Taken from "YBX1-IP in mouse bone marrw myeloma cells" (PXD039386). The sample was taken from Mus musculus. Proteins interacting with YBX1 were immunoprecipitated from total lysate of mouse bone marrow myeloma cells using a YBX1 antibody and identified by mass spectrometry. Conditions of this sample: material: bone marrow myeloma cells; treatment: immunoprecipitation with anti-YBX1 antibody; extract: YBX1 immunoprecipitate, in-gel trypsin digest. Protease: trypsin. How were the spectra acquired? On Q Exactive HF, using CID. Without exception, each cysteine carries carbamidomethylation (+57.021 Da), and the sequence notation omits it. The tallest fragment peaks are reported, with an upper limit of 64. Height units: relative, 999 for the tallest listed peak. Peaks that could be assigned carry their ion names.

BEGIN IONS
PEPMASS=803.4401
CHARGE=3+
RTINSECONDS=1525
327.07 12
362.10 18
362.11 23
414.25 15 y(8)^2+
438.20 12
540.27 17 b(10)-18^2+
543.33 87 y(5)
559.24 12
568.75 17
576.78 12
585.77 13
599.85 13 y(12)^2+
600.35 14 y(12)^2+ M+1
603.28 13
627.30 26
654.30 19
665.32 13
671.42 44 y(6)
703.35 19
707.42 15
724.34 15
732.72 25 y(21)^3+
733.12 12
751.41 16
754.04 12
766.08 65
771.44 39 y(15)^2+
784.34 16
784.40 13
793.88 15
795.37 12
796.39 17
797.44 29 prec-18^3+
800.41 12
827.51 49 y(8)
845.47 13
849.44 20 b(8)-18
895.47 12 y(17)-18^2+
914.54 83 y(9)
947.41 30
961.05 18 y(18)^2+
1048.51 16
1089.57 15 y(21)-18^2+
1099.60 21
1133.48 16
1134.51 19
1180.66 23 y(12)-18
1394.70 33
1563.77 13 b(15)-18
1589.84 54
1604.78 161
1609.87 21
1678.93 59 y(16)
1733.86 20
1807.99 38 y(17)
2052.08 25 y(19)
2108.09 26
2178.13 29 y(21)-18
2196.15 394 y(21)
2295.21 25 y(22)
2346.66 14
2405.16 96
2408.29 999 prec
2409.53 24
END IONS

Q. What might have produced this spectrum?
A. {"IVSGMLEHETIQGVSGVKPTGLR": 0.99}